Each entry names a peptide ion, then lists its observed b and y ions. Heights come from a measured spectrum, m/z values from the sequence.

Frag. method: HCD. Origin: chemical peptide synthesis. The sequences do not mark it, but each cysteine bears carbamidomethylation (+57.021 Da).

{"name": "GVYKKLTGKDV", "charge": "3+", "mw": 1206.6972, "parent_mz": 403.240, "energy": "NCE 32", "mz": [118.086, 157.097, 233.113, 260.142, 320.160, 361.208, 380.732, 395.745, 418.230, 444.779, 488.303, 519.277, 526.311, 545.816, 576.350, 632.361, 689.434, 760.456, 790.482, 888.551], "intensity": [32, 51, 36, 4, 10, 26, 15, 8, 55, 38, 24, 73, 89, 10, 13, 48, 7, 100, 12, 12], "annotation": ["y(1)", "b(2)", "y(2)", "y(5)^2", "b(3)", "y(3)", "y(7)^2", "b(7)^2", "y(4)", "y(8)^2", "b(9)^2", "y(5)", "y(9)^2", "b(10)^2", "b(5)", "y(6)", "b(6)", "y(7)", "b(7)", "y(8)"]}

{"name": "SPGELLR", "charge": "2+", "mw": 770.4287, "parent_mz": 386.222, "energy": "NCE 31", "mz": [175.119, 185.092, 242.114, 288.203, 342.706, 371.156, 401.287, 484.240, 530.330, 587.351, 597.324, 684.404], "intensity": [20, 10, 3, 7, 50, 1, 16, 1, 14, 100, 1, 8], "annotation": ["y(1)", "b(2)", "b(3)", "y(2)", "y(6)^2", "b(4)", "y(3)", "b(5)", "y(4)", "y(5)", "b(6)", "y(6)"]}

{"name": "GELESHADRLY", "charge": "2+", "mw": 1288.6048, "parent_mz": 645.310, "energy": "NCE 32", "mz": [182.081, 187.071, 295.165, 300.155, 387.698, 429.198, 431.214, 451.266, 495.736, 498.231, 516.230, 552.278, 554.773, 566.293, 616.799, 637.330, 653.289, 724.326, 774.389, 839.353, 861.421, 990.464, 995.454, 1103.548], "intensity": [10, 45, 3, 27, 33, 6, 38, 26, 16, 22, 2, 36, 9, 26, 5, 78, 8, 5, 59, 4, 100, 53, 3, 17], "annotation": ["y(1)", "b(2)", "y(2)", "b(3)", "y(6)^2", "b(4)", "y(7)^2", "y(3)", "y(8)^2", "b(9)^2", "b(5)", "y(9)^2", "b(10)^2", "y(4)", "y(10)^2", "y(5)", "b(6)", "b(7)", "y(6)", "b(8)", "y(7)", "y(8)", "b(9)", "y(9)"]}

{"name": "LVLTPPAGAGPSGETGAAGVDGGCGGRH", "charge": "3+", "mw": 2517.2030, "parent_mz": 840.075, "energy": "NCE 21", "mz": [213.160, 326.244, 350.651, 408.164, 427.292, 486.209, 521.728, 524.344, 692.434, 700.294, 749.456, 815.321, 820.493, 821.355, 849.866, 885.385, 913.895, 914.390, 949.414, 971.411, 997.940, 1042.448, 1046.467, 1096.990, 1153.533], "intensity": [12, 9, 2, 1, 32, 1, 1, 1, 1, 2, 1, 1, 1, 1, 2, 1, 3, 2, 1, 1, 8, 1, 100, 10, 9], "annotation": ["b(2)", "b(3)", "y(7)^2", "y(8)^2", "b(4)", "y(10)^2", "y(11)^2", "b(5)", "b(7)", "y(7)", "b(8)", "y(8)", "b(9)", "y(18)^2", "y(19)^2", "y(20)^2", "y(21)^2", "y(9)", "y(22)^2", "y(10)", "y(23)^2", "y(11)", "y(24)^2", "y(25)^2", "y(26)^2"]}

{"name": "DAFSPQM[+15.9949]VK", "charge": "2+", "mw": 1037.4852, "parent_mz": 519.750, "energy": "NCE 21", "mz": [147.113, 187.071, 246.181, 309.668, 334.140, 353.184, 421.172, 426.718, 521.275, 618.328, 705.360, 852.428, 892.387], "intensity": [6, 29, 3, 16, 38, 6, 32, 89, 2, 95, 100, 29, 3], "annotation": ["y(1)", "b(2)", "y(2)", "y(5)^2", "b(3)", "y(6)^2", "b(4)", "y(7)^2", "y(4)", "y(5)", "y(6)", "y(7)", "b(8)"]}

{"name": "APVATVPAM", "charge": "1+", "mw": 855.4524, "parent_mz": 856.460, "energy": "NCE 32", "mz": [169.097, 221.095, 268.166, 318.148, 339.203, 417.217, 440.250, 539.319], "intensity": [46, 5, 100, 72, 40, 13, 56, 25], "annotation": ["b(2)", "y(2)", "b(3)", "y(3)", "b(4)", "y(4)", "b(5)", "b(6)"]}